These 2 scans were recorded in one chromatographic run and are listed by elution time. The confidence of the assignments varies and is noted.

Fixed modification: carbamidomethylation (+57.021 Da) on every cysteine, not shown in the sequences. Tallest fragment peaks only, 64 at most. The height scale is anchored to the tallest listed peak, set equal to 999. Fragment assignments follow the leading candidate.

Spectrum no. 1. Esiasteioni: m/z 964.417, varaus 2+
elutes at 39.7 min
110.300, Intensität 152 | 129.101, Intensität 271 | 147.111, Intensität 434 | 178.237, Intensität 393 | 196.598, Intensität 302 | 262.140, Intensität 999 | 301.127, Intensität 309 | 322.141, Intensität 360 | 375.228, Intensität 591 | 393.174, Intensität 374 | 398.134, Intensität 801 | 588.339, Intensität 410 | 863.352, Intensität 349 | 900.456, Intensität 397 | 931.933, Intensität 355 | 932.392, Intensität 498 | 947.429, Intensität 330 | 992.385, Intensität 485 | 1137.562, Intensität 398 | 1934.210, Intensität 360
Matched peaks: y1 at 147.111, y2 at 262.140, y3 at 375.228, b4-H2O at 398.134, y6 at 588.339, b7 at 863.352, b8 at 992.385, y11-CH4SO at 1137.562
Peptide: EGNDFYHEM[Oxidation]AEGGVLDK as its M+1 isotope
Confidence: 0.90
Competing matches: none
Molecular formula: C82H119N21O31S

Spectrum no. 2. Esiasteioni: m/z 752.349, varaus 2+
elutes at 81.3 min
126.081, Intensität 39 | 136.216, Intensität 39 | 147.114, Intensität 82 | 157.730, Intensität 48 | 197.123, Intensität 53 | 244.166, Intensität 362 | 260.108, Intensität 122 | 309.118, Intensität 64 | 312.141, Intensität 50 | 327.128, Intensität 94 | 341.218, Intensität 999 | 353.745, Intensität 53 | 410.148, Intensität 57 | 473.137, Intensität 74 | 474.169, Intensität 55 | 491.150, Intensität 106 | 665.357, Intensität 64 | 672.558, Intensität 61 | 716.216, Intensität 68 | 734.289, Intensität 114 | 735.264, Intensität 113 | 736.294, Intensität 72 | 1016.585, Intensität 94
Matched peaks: no ion series assigned
Peptide: no peptide assigned

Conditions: Metaproteomic profiling of the symbiont-bearing trophosome of a methane-seep tubeworm, integrated with symbiont genome and holobiont transcriptome data, to study host-symbiont interdependence. Trophosome tissue from three individuals served as replicates; there are no experimental treatment groups. Trophosome proteins extracted, separated by SDS-PAGE, in-gel trypsin digested; LC-MS/MS on LTQ Orbitrap; Mascot search against host and symbiont databases, emPAI quantitation. Experimental condition: organism: Paraescarpia echinospica with endosymbiont; material: trophosome; setting: deep-sea cold seep. Digestion protease: trypsin. Spectra from LTQ Orbitrap.